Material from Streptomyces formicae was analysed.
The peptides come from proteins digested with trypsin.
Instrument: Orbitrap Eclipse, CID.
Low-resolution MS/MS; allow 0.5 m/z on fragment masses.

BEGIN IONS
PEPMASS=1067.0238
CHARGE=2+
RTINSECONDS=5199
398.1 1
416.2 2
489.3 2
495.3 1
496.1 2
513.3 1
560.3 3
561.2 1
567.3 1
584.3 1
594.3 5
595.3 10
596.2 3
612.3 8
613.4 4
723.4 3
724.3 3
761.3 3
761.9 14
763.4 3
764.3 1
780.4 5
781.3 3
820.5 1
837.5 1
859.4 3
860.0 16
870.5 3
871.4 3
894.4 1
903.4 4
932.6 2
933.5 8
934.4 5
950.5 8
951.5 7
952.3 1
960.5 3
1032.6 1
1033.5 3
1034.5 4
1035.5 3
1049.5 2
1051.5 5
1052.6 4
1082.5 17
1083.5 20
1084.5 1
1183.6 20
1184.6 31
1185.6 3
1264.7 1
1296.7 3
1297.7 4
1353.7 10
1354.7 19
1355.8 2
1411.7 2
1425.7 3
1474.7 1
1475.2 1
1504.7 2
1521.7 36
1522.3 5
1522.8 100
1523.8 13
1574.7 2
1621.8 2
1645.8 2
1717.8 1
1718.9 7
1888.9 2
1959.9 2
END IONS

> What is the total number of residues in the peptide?
Residue count: 20.

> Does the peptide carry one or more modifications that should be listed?
No reportable modification.

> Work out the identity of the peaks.
398.1 -> b4-18 | 489.3 -> y4 | 495.3 -> b5-18 | 513.3 -> b5 | 560.3 -> y5 | 561.2 -> y5 M+1 | 594.3 -> b6-18 | 595.3 -> b6-17 | 596.2 -> b6-17 M+1 | 612.3 -> b6 | 613.4 -> b6 M+1 | 723.4 -> y6 | 761.3 -> y14^2 | 763.4 -> b8-17 | 764.3 -> b8-17 M+1 | 780.4 -> b8 | 781.3 -> b8 M+1 | 837.5 -> b9 | 859.4 -> y16^2 | 870.5 -> y7 | 932.6 -> b10-18 | 933.5 -> b10-17 | 934.4 -> b10-17 M+1 | 950.5 -> b10 | 1033.5 -> b11-18 | 1034.5 -> b11-17 | 1035.5 -> b11-17 M+1 | 1051.5 -> b11 | 1082.5 -> y9 | 1183.6 -> y10 | 1296.7 -> y11 | 1353.7 -> y12 | 1521.7 -> y14

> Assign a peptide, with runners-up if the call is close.
VDNSPVPAGITPDFYAGWAR
ID confidence: confident
Could also be: none found

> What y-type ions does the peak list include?
y4, y5, y6, y7, y9, y10, y11, y12, y14 and y16.

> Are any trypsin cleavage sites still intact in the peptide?
No.

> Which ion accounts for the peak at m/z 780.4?
The m/z 780.4 peak is b8, meaning the first 8 residues (VDNSPVPA), charge 1+.